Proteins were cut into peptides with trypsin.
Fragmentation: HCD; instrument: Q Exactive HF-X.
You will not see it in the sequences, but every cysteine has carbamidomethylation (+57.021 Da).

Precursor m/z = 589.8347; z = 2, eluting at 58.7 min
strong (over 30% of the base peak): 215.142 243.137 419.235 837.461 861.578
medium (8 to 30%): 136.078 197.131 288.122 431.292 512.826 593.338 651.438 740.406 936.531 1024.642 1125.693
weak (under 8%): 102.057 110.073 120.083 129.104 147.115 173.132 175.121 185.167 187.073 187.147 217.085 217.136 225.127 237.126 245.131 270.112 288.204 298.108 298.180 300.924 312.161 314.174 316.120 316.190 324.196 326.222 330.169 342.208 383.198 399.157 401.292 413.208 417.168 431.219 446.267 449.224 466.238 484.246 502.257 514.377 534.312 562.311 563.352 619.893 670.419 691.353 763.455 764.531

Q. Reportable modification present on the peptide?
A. None.

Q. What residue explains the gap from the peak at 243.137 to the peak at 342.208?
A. The gap is 99.071, which matches valine (V), residue mass 99.068.

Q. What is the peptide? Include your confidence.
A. EIVPFFGIEK
Match confidence: firm

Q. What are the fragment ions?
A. 215.142: a2; 243.137: b2; 837.461: y7; 419.235: y7++; 593.338: y5; 197.131: int VP; 936.531: y8; 740.406: y6; 446.267: y4; 449.224: int PFFG; 225.127: b2-H2O; 217.136: int PF-CO; 102.057: a1; 120.083: immonium F; 129.104: y1-H2O; 562.311: int PFFGI; 245.131: int PF; 691.353: int PFFGIE; 147.115: y1; 342.208: b3; 324.196: b3-H2O
Likely also present: IEADTLTYPIHIIIR [z=3] - 175.121: y1; 288.204: y2; 314.174: b3; 401.292: y3; 514.377: y4; 651.438: y5; 861.578: y7; 1024.642: y8; 1125.693: y9